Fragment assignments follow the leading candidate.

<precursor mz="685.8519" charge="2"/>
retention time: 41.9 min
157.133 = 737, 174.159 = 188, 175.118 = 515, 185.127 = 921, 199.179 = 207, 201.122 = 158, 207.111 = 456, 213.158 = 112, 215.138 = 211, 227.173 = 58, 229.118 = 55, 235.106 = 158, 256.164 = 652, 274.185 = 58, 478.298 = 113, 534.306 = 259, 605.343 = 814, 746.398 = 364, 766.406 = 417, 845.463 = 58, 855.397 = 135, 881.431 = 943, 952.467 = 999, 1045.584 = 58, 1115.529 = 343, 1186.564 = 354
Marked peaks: 175.12 is y1 +R; 274.19 is y2 +V; 766.41 is y6; 881.43 is y7 +N(deam); 952.47 is y8 +A; 1115.53 is y9 +Y; 1186.56 is y10 +A; 185.13 is b2 +AL; 256.16 is b3 +A; 157.13 is a2; 207.11 is internal-AY-28; 235.11 is internal-AY
Leading candidate: ALAYAN(deam)SEIYVR, 0.99
Modifications: deamidation on N6
Formula: C62H95N15O20
Calculated monoisotopic mass: 1369.6878 Da
Precursor error: +1.1 ppm
Explained intensity: 70%
Stretches of unproven order: A1-L2, S7-Y10

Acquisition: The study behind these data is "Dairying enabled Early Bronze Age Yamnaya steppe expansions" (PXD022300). Sample details: organism: Homo sapiens; material: dental calculus (ancient). Digestion of the proteins employed trypsin. The instrument was Q Exactive HF.